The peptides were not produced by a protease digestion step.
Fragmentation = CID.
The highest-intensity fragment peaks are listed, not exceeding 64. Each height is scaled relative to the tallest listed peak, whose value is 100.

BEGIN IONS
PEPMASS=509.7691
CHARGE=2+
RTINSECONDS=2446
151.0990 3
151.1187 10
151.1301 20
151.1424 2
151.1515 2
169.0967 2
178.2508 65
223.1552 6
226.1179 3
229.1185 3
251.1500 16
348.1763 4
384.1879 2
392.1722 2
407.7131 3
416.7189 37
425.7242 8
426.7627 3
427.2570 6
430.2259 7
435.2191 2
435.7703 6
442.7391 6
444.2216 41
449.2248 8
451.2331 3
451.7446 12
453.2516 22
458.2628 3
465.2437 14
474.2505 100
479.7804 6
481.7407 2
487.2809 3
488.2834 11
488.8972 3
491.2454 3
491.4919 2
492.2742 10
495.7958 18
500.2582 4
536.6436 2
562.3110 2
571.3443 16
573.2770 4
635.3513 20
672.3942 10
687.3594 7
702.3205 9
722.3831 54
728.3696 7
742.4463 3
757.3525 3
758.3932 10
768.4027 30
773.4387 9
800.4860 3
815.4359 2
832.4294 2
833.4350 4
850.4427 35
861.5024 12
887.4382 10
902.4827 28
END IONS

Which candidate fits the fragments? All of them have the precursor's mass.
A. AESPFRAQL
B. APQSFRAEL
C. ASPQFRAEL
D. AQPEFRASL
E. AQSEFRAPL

B = APQSFRAEL.

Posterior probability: 99%
Assignments:
b2 169.0967
internal PQ 226.1179
b4 384.1879
y7-H2O^2 416.7189
y7^2 425.7242
b8-H2O^2 435.2191
b8^2 444.2216
y8-H2O^2 465.2437
y8^2 474.2505
y4 488.2834
y5 635.3513
b6 687.3594
y6 722.3831
b7 758.3932
y7-H2O 832.4294
y7 850.4427
b8 887.4382